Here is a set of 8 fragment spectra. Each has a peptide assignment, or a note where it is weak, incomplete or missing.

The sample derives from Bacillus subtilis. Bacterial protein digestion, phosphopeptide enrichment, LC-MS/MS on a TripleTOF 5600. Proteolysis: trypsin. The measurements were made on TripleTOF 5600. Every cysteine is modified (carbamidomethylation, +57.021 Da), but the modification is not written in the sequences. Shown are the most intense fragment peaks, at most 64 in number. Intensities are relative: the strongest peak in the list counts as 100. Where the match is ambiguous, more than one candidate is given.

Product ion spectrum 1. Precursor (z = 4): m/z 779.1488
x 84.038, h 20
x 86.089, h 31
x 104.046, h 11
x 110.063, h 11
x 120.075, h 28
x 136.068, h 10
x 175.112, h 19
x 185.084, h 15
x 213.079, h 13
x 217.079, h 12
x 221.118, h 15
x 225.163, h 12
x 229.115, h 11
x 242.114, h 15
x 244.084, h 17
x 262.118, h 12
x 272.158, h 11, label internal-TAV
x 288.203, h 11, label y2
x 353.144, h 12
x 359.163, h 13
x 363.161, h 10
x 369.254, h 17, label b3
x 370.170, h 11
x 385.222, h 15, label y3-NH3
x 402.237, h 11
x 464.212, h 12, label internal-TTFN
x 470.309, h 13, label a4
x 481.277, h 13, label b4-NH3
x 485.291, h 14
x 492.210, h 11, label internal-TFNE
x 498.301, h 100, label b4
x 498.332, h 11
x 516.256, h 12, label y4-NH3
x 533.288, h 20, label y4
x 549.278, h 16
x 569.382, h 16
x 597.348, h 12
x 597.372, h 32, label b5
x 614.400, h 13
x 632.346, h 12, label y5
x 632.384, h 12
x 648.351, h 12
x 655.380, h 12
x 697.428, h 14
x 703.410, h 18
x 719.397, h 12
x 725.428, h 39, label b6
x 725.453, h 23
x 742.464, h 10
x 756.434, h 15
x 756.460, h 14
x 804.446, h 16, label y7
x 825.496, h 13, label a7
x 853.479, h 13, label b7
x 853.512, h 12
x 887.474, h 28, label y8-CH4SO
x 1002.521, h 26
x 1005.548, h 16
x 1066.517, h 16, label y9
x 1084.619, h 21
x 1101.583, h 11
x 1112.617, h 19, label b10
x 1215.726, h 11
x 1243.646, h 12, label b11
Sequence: RLVEVQQTSAMLTTFNEVDM(+15.99)TAVMNLR
Certainty: 0.75
Close rivals: RLVEVQQTSAMLTTFNEVDMTAVM(+15.99)NLR, 0.15
The peaks do not settle the modification site.

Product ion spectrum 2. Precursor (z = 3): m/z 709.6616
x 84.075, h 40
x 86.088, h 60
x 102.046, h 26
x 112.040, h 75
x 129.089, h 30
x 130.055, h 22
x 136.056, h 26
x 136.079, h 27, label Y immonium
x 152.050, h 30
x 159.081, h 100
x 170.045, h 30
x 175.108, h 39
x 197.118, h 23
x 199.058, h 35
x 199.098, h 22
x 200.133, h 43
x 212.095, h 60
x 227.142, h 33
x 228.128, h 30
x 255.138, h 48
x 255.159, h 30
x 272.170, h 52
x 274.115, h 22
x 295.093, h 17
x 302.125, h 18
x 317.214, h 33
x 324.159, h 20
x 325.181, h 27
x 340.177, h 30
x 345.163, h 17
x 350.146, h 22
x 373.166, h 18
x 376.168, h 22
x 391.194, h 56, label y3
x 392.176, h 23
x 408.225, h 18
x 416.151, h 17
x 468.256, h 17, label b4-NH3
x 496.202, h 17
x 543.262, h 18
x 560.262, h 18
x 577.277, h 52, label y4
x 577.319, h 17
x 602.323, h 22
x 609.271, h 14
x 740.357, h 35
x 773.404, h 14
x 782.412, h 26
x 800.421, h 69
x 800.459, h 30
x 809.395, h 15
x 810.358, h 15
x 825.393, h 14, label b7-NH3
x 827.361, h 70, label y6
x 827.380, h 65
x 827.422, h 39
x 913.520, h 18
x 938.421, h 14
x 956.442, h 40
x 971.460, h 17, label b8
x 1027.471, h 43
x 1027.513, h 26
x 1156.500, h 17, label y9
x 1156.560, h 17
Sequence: WLGKQDNEEAESYWSER
Certainty: 0.90

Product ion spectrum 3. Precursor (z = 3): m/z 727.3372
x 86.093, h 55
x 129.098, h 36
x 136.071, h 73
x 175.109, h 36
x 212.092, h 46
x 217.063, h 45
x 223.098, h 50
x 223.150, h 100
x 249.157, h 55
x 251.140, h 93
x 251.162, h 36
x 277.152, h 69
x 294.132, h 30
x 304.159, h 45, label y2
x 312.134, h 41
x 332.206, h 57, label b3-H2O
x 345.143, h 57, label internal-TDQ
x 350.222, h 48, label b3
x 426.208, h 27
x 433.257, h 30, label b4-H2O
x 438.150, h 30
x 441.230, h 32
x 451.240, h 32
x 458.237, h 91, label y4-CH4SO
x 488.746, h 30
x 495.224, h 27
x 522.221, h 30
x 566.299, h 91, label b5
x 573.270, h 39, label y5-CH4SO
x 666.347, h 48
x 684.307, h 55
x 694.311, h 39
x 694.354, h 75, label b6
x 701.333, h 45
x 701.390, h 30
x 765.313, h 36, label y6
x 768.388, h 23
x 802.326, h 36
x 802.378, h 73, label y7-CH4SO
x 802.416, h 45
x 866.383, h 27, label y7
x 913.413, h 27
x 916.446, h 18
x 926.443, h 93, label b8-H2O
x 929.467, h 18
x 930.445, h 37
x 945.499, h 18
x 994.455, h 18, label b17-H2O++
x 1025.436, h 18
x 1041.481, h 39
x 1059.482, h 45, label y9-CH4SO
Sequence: HLVTDQYSLEQTQDAM(+15.99)ER
Certainty: 0.90

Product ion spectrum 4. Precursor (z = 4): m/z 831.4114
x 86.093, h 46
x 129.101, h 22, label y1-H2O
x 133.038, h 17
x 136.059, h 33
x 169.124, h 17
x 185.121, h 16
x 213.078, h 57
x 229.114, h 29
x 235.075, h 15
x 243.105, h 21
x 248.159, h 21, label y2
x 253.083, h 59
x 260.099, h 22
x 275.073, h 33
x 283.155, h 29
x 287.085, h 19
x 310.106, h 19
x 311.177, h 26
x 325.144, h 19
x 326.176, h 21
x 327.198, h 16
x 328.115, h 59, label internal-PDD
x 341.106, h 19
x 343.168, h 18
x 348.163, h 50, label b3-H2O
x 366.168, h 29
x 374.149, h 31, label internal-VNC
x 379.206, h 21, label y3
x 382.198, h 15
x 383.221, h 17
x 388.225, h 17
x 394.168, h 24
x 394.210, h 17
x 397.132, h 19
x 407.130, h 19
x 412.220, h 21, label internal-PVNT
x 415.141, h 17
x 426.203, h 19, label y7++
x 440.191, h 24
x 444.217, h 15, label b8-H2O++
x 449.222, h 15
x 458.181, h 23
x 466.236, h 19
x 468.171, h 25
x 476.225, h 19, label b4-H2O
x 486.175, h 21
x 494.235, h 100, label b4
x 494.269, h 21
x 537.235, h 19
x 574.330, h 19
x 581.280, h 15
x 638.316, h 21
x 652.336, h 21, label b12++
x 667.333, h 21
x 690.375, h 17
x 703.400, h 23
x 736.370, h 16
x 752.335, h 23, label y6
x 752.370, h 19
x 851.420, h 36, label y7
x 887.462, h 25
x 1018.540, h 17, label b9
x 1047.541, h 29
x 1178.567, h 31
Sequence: HDIQPVNTINNGAIASIPDDSAVEVNCVMTK
Certainty: 0.60

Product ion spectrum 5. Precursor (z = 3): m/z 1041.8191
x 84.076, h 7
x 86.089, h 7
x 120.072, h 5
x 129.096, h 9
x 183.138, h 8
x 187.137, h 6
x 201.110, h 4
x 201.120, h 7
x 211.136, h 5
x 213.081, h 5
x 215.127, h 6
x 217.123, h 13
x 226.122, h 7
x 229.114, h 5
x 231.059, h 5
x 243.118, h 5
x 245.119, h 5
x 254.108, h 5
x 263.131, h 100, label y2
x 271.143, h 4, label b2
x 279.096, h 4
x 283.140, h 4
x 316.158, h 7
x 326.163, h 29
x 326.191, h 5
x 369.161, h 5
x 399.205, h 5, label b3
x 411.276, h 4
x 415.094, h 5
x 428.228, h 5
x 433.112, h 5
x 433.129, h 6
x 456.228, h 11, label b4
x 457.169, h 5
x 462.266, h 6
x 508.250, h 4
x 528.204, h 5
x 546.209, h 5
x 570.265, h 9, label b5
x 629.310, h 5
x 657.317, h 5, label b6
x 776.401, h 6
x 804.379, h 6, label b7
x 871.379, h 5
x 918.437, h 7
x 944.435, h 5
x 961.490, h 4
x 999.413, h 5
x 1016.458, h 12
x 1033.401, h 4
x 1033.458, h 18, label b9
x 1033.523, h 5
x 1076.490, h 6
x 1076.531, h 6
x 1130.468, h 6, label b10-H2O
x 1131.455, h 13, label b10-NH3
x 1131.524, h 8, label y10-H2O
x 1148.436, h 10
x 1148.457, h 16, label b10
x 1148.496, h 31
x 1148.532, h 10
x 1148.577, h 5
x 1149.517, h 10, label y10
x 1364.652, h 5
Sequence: RNQGNSFNDDPFANDGKPIDISDDDLPF
Certainty: 0.90

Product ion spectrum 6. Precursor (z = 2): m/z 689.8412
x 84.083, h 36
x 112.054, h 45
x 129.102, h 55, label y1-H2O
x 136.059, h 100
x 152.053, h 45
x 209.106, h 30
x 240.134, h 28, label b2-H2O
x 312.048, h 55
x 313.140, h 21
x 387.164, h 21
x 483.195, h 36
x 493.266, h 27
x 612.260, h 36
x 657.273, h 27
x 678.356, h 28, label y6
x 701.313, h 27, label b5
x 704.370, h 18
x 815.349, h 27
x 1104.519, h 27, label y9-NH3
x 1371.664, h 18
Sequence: KEQEWNAQFAK
Certainty: 0.60

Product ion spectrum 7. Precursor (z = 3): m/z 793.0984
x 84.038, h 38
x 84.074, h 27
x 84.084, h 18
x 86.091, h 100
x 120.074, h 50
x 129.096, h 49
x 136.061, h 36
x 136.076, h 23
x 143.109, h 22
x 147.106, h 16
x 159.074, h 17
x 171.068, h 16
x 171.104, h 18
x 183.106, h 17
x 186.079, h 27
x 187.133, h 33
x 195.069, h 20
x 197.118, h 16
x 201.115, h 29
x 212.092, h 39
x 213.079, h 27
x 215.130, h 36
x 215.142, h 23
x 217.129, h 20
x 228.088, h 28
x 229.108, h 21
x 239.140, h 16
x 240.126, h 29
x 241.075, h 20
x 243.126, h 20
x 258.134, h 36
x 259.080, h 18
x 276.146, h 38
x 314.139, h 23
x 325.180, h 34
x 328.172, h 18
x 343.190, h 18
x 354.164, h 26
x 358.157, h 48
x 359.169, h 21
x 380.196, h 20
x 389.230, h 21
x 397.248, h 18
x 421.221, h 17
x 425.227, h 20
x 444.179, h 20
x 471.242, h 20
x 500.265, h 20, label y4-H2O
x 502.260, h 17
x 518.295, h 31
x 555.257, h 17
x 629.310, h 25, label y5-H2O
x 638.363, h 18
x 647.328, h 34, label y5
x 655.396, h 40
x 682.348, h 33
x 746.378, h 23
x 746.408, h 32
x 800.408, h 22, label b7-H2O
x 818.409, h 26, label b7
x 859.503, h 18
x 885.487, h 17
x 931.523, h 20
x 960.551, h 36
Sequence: KQGQFQTLSTGLQTLVEEIEK
Certainty: 0.60

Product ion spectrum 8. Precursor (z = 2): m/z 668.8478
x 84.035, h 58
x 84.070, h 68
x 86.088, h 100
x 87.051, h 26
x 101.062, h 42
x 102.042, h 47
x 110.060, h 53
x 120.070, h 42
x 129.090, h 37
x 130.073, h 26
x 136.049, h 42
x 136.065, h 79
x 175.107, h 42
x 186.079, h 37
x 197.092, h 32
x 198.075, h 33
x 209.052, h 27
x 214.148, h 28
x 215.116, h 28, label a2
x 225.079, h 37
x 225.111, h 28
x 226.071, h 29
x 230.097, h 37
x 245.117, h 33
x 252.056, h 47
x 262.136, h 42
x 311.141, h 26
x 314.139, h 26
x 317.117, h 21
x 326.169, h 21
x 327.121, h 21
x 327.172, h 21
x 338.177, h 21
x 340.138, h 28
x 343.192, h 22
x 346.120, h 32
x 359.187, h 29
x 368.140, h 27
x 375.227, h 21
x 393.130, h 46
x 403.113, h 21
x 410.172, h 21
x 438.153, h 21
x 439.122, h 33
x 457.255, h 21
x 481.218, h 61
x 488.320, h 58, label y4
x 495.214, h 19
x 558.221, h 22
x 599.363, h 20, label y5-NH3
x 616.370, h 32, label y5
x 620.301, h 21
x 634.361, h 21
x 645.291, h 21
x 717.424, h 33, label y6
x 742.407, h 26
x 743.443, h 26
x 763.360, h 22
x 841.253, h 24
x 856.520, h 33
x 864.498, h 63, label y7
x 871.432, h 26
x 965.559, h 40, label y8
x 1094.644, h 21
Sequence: QNETFTQLISR
Certainty: 0.90